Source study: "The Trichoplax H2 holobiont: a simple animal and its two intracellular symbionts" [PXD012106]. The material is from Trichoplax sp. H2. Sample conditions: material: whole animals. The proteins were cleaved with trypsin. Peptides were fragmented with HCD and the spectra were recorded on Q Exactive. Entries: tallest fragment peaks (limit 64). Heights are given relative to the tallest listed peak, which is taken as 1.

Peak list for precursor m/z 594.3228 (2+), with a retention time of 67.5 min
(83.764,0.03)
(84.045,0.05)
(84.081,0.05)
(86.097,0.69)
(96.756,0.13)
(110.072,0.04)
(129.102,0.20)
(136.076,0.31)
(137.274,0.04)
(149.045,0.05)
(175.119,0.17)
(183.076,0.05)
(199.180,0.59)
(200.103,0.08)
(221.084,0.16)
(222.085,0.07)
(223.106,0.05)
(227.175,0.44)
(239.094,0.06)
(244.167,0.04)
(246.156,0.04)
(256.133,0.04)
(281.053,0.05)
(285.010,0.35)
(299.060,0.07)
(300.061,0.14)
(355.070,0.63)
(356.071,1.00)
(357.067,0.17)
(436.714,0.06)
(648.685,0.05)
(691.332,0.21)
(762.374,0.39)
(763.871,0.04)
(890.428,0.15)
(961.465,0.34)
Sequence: ILAQATQEASR - very strong
Chemical formula: C49H86N16O18
Calculated mass: 1186.6306 Da
Source protein: Uncharacterized protein (TRIADDRAFT_59511, B3S5L9)
Neutral mass: 1186.631 Da
Order not fixed by the main ion series: T6-S10
Peak annotations: 86.097 [immonium L/I] | 199.180 [a2] | 227.175 [b2] | 762.374 [y7] | 961.465 [y9] | 691.332 [y6] | 175.119 [y1] | 890.428 [y8] | 200.103 [internal AQ] | 436.714 [y8-H2O++] | 84.045 [immonium E-H2O]